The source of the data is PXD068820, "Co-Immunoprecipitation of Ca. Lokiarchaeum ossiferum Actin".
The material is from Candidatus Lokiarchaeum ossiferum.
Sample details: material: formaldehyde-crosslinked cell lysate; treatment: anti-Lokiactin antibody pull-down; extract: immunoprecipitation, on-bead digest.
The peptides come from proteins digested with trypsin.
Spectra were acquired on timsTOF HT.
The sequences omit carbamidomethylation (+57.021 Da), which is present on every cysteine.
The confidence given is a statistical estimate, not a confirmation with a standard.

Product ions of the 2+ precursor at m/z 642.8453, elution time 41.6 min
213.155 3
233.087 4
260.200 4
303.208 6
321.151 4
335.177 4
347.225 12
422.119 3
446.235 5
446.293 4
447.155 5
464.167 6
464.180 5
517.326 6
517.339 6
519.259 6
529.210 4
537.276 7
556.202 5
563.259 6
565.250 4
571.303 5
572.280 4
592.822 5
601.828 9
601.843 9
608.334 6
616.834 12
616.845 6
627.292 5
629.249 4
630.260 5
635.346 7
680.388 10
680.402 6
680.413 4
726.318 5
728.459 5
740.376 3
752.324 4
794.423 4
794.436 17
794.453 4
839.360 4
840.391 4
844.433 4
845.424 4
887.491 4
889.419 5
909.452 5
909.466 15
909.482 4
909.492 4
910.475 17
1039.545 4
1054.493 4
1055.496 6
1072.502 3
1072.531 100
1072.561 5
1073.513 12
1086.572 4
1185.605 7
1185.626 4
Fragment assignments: 260.200: y2 +LK, 347.225: y3 +S, 446.293: y4 +V, 517.339: y5 +A, 680.402: y6 +Y, 794.436: y7 +N, 909.466: y8 +D, 1072.531: y9 +Y, 1185.605: y10 +L, 446.235: y8-H2O²⁺, 1055.496: y9-NH3, 464.180: internal-DNYA, 556.202: internal-YDNY, 910.475: y8+i
Match: VLYDNYAVSLK - 99%
Share of listed intensity explained: 45%
Bonds covered: 9 of 10
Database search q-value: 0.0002
Source protein: ATP-dependent RNA helicase SrmB (NEF87_000481, A0ABY6HL95)
Protein positions: 862-872
Organism: Candidatus Lokiarchaeum
Measured neutral mass: 1283.676 Da
Stretches of unproven order: L10-K11